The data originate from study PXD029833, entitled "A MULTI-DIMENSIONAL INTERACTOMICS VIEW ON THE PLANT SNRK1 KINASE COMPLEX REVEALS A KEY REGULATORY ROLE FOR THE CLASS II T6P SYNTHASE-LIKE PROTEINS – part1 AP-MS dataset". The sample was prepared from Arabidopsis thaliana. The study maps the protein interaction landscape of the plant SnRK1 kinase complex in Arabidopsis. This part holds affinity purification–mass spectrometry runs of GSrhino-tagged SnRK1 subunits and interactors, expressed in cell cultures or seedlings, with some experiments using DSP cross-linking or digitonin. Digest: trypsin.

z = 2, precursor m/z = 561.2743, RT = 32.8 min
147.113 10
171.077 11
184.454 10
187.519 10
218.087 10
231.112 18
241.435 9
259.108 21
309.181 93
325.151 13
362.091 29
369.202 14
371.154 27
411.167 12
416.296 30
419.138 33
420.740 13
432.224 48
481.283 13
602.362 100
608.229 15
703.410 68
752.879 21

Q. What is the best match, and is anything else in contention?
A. {"[-17.0265]-QFC[+57.0215]TGELRK": "confident"}

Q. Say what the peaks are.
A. 602.362 y5 | 703.410 y6 | 432.224 y7 2+ | 419.138 b3 | 416.296 y3 | 259.108 b2 | 231.112 a2 | 147.113 y1

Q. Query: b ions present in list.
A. b2 and b3.

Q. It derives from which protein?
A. Peptidyl-prolyl cis-trans isomerase CYP22 (CYP22, Q9ZVJ4), residues 66 to 74 (not unique: other genes encoding it, 1).